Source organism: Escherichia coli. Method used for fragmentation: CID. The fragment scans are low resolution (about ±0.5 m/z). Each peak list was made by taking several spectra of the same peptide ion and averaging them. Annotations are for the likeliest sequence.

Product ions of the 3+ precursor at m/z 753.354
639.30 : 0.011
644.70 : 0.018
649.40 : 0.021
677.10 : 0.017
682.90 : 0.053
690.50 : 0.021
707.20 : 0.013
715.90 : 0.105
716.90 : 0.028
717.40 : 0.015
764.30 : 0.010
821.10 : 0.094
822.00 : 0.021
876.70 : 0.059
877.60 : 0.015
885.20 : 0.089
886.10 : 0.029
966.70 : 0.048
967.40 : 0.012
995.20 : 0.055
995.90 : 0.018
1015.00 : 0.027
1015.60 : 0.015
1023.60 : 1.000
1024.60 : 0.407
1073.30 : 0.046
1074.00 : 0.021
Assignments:
649.40	y10++
821.10	y13++ +NND
885.20	y14++ +Q
966.70	y15++ +Y
995.20	y16++ +G
1023.60	y17++ +G
682.90	y17+++
1073.30	y18++ +V
715.90	y18+++
Candidate peptides:
  IVGGYQNNDSWLDRYNSEK, probability 99%
Modifications: none | Order not fixed by the main ion series: N7-D9, S10-K19